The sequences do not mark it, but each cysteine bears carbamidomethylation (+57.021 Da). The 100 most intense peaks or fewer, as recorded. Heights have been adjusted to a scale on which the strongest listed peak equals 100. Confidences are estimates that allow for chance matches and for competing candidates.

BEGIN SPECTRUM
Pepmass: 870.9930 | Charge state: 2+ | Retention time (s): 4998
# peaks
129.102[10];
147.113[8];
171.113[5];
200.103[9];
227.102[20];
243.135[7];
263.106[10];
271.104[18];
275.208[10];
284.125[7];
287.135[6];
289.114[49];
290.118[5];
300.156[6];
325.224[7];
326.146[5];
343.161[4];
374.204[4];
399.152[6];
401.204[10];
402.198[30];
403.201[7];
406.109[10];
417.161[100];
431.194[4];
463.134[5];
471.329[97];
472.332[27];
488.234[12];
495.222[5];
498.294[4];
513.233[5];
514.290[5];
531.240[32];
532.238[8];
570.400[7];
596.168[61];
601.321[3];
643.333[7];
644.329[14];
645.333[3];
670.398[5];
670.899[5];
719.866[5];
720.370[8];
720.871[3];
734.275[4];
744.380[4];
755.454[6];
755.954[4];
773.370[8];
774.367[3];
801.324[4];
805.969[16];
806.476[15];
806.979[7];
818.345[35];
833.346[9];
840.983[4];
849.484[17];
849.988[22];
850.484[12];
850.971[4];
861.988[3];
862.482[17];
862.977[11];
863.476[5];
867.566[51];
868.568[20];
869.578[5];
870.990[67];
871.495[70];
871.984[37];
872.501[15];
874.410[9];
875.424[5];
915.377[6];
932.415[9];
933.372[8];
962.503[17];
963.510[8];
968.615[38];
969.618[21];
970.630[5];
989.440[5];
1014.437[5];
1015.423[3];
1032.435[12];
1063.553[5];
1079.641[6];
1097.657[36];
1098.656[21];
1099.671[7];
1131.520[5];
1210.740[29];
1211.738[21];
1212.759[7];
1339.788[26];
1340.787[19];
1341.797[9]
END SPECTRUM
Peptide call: [Carbamyl]-STGLELETPSLVPVKK - 99%
Formula: C77H133N19O26 | Calculated mass: 1739.9669 Da | Precursor error: +2.6 ppm | Explained intensity: 61% | Backbone bonds with an ion: 12 of 15 | Taxon: Homo sapiens | Observed mass: 1739.971 Da | Stretches of unproven order: P9-L11, P13-V14
Ion assignments:
147.11 → y1+
275.21 → y2+
471.33 → y4+
570.40 → y5+
867.57 → y8+
968.62 → y9+
1097.66 → y10+
1210.74 → y11+
1339.79 → y12+
670.40 → y12++
755.45 → y14++
805.97 → y15++
289.11 → b3+
402.20 → b4+
531.24 → b5+
644.33 → b6+
773.37 → b7+
874.41 → b8+
129.10 → y1-H2O+
1079.64 → y10-H2O+
271.10 → b3-H2O+
513.23 → b5-H2O+
374.20 → a4+
861.99 → parent-H2O++
862.48 → parent-NH3++
870.99 → parent++
171.11 → internal GL
243.14 → internal LE
300.16 → internal GLE
325.22 → internal PVK
401.20 → internal TGLE
290.12 → b3+ iso1
403.20 → b4+ iso1
472.33 → y4+ iso1
645.33 → b6+ iso1
670.90 → y12++ iso1
755.95 → y14++ iso1
774.37 → b7+ iso1
806.48 → y15++ iso1
806.98 → y15++ iso2
862.98 → parent-NH3++ iso1
863.48 → parent-NH3++ iso2
868.57 → y8+ iso1
869.58 → y8+ iso2
871.50 → parent++ iso1
969.62 → y9+ iso1
970.63 → y9+ iso2
1098.66 → y10+ iso1
1211.74 → y11+ iso1
1340.79 → y12+ iso1
1341.80 → y12+ iso2

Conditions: This sample is of Homo sapiens origin. Sample details: strain: U2OS; extract: His10-SUMO-2 conjugate purification (denaturing). The proteins had been digested by trypsin. Fragmentation = HCD.